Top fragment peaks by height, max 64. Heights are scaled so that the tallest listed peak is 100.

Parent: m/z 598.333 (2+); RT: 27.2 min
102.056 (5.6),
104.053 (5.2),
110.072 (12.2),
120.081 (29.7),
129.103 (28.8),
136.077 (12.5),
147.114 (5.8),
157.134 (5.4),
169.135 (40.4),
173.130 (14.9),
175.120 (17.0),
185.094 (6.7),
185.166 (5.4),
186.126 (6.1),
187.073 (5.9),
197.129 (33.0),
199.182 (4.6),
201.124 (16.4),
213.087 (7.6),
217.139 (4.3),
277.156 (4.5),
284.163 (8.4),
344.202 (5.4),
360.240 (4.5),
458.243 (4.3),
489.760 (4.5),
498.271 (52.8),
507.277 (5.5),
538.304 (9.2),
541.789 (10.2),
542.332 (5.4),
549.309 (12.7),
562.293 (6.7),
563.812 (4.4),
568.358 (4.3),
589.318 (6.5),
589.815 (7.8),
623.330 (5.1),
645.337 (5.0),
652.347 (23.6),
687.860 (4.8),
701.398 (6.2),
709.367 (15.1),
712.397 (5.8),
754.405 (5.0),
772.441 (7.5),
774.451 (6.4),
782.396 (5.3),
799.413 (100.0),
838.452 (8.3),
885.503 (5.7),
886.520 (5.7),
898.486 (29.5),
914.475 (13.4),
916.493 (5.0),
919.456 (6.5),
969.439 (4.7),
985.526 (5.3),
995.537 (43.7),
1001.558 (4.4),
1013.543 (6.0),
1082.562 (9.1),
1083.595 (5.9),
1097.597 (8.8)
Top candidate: ISPVFNSLYR
How sure: 0.99
Could also be: nothing close
Elemental formula: C56H86N14O15 | Calculated monoisotopic mass: 1194.6397 Da | Matched intensity: 64% | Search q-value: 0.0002 | From protein: Selenium-dependent hydroxylase accessory protein YqeC (DEACI_0990, A0A8S0W256) | Organism: Acididesulfobacillus acetoxydans | Precursor neutral mass: 1194.651 Da
Matched peaks:
102.056 (5.6) ?,
104.053 (5.2) ?,
110.072 (12.2) ?,
120.081 (29.7) imm(F),
129.103 (28.8) ?,
136.077 (12.5) imm(Y),
147.114 (5.8) ?,
157.134 (5.4) ?,
169.135 (40.4) internal PV-28,
173.130 (14.9) a2,
175.120 (17.0) y1,
185.094 (6.7) internal SP,
185.166 (5.4) ?,
186.126 (6.1) ?,
187.073 (5.9) ?,
197.129 (33.0) internal PV,
199.182 (4.6) ?,
201.124 (16.4) b2,
213.087 (7.6) ?,
217.139 (4.3) ?,
277.156 (4.5) internal LY,
284.163 (8.4) internal SPV,
344.202 (5.4) internal PVF,
360.240 (4.5) ?,
458.243 (4.3) internal PVFN,
489.760 (4.5) y8-17^2+,
498.271 (52.8) y8^2+,
507.277 (5.5) ?,
538.304 (9.2) y4,
541.789 (10.2) y9^2+,
542.332 (5.4) ?,
549.309 (12.7) ?,
562.293 (6.7) ?,
563.812 (4.4) ?,
568.358 (4.3) ?,
589.318 (6.5) precursor-18^2+,
589.815 (7.8) precursor-17^2+,
623.330 (5.1) ?,
645.337 (5.0) ?,
652.347 (23.6) y5,
687.860 (4.8) ?,
701.398 (6.2) ?,
709.367 (15.1) ?,
712.397 (5.8) ?,
754.405 (5.0) ?,
772.441 (7.5) ?,
774.451 (6.4) ?,
782.396 (5.3) y6-17,
799.413 (100.0) y6,
838.452 (8.3) ?,
885.503 (5.7) ?,
886.520 (5.7) ?,
898.486 (29.5) y7,
914.475 (13.4) ?,
916.493 (5.0) ?,
919.456 (6.5) ?,
969.439 (4.7) ?,
985.526 (5.3) ?,
995.537 (43.7) y8,
1001.558 (4.4) ?,
1013.543 (6.0) ?,
1082.562 (9.1) y9,
1083.595 (5.9) ?,
1097.597 (8.8) ?

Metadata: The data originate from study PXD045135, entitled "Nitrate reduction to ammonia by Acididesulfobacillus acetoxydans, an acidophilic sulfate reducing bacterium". The sample was prepared from Acididesulfobacillus acetoxydans. Sample details: strain: DSM 29876; material: cells; medium: anoxic basal medium with glycerol and yeast extract; time: mid-exponential phase; treatment: nitrate as electron acceptor (20 mM nitrate). Proteins were subjected to digestion with trypsin. Note that the data were acquired on Orbitrap Exploris 480 with HCD fragmentation.